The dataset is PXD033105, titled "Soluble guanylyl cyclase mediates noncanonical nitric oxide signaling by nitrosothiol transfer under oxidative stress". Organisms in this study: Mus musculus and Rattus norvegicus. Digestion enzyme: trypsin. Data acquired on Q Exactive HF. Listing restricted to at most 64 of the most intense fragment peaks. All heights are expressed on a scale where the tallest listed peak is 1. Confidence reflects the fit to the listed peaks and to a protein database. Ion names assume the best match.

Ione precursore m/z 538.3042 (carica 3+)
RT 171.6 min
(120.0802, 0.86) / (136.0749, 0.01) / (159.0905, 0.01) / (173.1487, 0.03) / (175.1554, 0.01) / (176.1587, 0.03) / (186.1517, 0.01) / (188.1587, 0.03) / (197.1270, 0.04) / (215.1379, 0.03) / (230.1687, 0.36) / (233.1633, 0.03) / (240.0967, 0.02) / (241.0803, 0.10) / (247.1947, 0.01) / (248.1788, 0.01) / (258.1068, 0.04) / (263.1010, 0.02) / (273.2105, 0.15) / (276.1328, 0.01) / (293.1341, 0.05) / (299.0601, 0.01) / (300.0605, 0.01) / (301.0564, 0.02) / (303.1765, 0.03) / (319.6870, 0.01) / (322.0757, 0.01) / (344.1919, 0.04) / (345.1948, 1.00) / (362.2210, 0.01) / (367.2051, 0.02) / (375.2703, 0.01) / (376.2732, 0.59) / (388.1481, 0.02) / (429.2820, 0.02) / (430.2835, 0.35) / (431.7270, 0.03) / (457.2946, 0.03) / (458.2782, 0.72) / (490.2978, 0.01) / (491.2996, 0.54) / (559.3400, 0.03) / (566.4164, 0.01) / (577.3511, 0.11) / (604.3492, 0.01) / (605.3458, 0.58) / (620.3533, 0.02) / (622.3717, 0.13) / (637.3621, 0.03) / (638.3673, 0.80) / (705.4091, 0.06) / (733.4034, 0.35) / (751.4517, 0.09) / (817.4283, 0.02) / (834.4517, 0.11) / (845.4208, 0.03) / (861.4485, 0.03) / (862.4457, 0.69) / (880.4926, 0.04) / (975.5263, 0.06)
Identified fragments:
120.0802 Imm-F
230.1687 intact tag
240.0967 internal QE-H2O
258.1068 internal QE
263.1010 internal FD
276.1328 internal FQ
319.6870 y3 2+
345.1948 b1
376.2732 y1
430.2835 a2
458.2782 b2
491.2996 y2
577.3511 a3
605.3458 b3
620.3533 y3-H2O
638.3673 y3
705.4091 a4
733.4034 b4
751.4517 y4
834.4517 a5
845.4208 b5-NH3
862.4457 b5
880.4926 y5
975.5263 b6
Call: (tmt)-DIFQEIFDK(tmt), confident, 99%
Explained intensity: 87%; Neutral mass: 1611.891 Da; Residues the ladder does not order: none